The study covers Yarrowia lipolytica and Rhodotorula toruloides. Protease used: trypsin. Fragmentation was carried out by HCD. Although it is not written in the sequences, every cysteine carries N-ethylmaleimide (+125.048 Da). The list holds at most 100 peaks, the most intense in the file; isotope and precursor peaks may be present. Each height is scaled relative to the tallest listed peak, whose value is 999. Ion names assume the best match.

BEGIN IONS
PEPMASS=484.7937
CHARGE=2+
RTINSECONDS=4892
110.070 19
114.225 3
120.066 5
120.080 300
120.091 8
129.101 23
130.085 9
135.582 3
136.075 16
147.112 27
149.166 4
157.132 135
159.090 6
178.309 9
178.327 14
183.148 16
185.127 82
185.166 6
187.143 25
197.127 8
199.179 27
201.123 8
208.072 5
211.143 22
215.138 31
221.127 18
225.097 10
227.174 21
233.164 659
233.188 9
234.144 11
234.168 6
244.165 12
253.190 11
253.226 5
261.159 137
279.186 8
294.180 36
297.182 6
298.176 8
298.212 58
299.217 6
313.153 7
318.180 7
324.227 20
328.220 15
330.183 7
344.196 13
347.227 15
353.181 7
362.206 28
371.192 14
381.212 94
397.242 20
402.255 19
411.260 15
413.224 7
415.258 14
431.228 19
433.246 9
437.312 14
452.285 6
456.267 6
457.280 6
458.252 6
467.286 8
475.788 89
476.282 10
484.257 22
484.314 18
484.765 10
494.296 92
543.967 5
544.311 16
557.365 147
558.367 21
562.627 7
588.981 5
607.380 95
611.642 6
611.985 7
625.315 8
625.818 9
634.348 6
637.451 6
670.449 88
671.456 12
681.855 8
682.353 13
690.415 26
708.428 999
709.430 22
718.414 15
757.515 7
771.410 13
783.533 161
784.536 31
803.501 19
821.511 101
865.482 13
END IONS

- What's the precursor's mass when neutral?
  Applying (m/z − 1.00728) × 2 yields 967.573 Da.

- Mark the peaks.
  - y1 +K, 147.112
- y2 +F, 294.180
- y3 +S, 381.212
- y4 +L, 494.296
- y5 +L, 607.380
- y6 +T, 708.428
- y7 +I, 821.511
- y7^2, 411.260
- b2 +FI, 261.159
- b3 +T, 362.206
- y1-H2O, 129.101
- y1-NH3, 130.085
- y6-H2O, 690.415
- y7-H2O, 803.501
- y7-H2O^2, 402.255
- b3-H2O, 344.196
- b4-H2O, 457.280
- a2, 233.164
- parent-H2O^2, 475.788
- parent-NH3^2, 476.282
- IT-CO internal, 187.143
- IT-H2O internal, 197.127
- LL-CO internal, 199.179
- LS internal, 201.123
- IT internal, 215.138
- LL internal, 227.174
- ITL internal, 328.220
- Imm-F, 120.080
- a2 13C, 234.168
- y6 13C, 709.430

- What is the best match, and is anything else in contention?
  1. FITLLSFK (near certain, 99%)

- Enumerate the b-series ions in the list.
  b2 and b3.

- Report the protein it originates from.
  RNA cytidine acetyltransferase (NAT10, A0A511KNV7, Rhodotorula toruloides), residues 820 to 827 (not unique: other genes encoding it, 1).

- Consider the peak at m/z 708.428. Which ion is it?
  The ion y6 gives the peak at m/z 708.428; it corresponds to the last 6 residues (TLLSFK), charge 1+.

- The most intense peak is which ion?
  m/z 708.428: y6, the last 6 residues (TLLSFK), charge 1+.